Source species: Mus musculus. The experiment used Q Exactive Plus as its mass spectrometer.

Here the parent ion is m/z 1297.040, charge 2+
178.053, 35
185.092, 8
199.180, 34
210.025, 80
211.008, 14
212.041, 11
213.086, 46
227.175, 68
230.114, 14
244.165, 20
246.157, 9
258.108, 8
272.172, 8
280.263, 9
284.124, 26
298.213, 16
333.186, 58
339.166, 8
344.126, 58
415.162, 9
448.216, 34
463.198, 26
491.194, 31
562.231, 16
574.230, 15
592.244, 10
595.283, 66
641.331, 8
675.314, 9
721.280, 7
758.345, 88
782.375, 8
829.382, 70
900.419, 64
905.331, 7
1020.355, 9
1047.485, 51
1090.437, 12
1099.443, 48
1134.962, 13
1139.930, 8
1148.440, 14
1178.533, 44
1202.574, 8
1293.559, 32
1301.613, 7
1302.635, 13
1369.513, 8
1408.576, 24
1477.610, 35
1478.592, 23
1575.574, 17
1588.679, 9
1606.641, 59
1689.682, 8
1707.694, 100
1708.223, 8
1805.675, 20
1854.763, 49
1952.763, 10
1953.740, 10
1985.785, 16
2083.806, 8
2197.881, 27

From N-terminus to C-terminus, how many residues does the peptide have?
It has 22 residues.

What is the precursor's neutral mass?
2592.065 Da, found by subtracting 1.00728 from the m/z and multiplying the difference by 2.

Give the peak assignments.
PD-CO internal = 185.092, a2 = 199.180, PD internal = 213.086, b2 = 227.175, y2 = 246.157, APD internal = 284.124, b3 = 298.213, y3 = 333.186, PDM internal = 344.126, APDM internal = 415.162, y4 = 448.216, PDMF internal = 491.194, PDMFT internal = 592.244, y5 = 595.283, b6 = 641.331, PDMFTE internal = 721.280, y6 = 758.345, y7 = 829.382, y8 = 900.419, y9 = 1047.485, y19-H3PO4++ = 1099.443, y20-H3PO4++ = 1134.962, y19-NH3++ = 1139.930, y19++ = 1148.440, y10 = 1178.533, y11 = 1293.559, y12 = 1408.576, y13-H3PO4 = 1477.610, y13-H3PO4 isotope = 1478.592, y13 = 1575.574, y14-H3PO4 = 1606.641, y15-H3PO4 = 1707.694, y15 = 1805.675, y16-H3PO4 = 1854.763, y16 = 1952.763, y16 isotope = 1953.740, y17-H3PO4 = 1985.785, y17 = 2083.806, y19-H3PO4 = 2197.881

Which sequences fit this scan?
1. ILAPDMFTES(ph)DDMFAAYFDSAR - near certain, 99%

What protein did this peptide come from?
Serine/threonine-protein kinase PRP4 homolog (Prp4k, Q61136), residues 627 to 648.